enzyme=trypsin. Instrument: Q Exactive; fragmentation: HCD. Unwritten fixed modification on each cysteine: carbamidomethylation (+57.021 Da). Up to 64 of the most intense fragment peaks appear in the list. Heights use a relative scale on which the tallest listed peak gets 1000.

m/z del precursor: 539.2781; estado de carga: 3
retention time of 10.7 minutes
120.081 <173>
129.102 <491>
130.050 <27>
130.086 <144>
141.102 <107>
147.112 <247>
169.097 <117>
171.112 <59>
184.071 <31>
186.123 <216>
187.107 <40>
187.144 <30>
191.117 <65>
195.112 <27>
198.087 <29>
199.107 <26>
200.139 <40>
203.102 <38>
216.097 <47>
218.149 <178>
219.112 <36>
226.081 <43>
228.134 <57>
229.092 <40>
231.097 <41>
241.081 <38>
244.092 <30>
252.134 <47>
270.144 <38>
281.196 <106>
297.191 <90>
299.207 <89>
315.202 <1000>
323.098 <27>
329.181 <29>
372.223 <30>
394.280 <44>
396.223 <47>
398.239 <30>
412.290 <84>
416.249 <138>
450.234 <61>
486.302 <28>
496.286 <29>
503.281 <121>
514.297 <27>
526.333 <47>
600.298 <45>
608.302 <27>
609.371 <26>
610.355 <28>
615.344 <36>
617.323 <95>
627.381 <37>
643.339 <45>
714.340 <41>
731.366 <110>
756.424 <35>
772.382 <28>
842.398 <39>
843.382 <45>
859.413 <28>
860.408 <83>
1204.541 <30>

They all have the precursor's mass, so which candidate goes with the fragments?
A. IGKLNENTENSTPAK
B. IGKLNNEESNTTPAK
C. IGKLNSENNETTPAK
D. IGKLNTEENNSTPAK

Best fit: D

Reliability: confident
Fragment annotation:
y1	147.112
y2	218.149
y3	315.202
y4	416.249
y5	503.281
y6	617.323
y7	731.366
y8	860.408
y11	1204.541
b2	171.112
b3	299.207
b4	412.290
b5	526.333
b6	627.381
b7	756.424
y1-18	129.102
y1-17	130.086
y2-18	200.139
y3-18	297.191
y4-18	398.239
y6-17	600.298
y7-17	714.340
y8-18	842.398
y8-17	843.382
b3-18	281.196
b3-18(2+)	141.102
b4-18	394.280
b6-18	609.371
b6-17	610.355
int. PA	169.097
int. GK	186.123
int. NT-18	198.087
int. TP	199.107
int. TE-28	203.102
int. NT	216.097
int. EN-18	226.081
int. LN	228.134
int. NN	229.092
int. TE	231.097
int. EN	244.092
int. TPA-18	252.134
int. TPA	270.144
int. LNT	329.181